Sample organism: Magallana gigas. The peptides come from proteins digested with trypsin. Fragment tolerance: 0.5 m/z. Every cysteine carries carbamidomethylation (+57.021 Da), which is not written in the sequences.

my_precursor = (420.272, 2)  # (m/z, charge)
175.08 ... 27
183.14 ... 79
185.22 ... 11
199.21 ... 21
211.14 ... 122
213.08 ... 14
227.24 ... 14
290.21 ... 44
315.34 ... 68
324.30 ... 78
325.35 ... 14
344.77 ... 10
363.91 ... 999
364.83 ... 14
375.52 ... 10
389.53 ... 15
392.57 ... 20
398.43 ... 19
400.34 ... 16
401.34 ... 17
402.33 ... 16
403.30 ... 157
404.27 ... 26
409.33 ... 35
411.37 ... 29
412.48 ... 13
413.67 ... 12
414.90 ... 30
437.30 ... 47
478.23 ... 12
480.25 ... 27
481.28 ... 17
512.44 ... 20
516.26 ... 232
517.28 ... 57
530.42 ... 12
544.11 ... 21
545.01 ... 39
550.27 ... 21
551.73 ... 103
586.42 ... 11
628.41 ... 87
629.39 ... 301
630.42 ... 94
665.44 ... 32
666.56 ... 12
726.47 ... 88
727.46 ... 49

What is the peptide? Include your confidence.
LPILLDR (99%)

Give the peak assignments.
y1 175.08
a2 183.14
b2 211.14
y2 290.21
y5^2 315.34
b3 324.30
y6^2 363.91
y3 403.30
y3 iso1 404.27
a4 409.33
p-H2O^2 411.37
b4 437.30
y4 516.26
y4 iso1 517.28
b5 550.27
y5 629.39
y5 iso1 630.42
b6 665.44
b6 iso1 666.56
y6 726.47
y6 iso1 727.46

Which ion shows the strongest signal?
m/z 363.91 is due to y6^2, that is, the last 6 residues (PILLDR), charge 2+.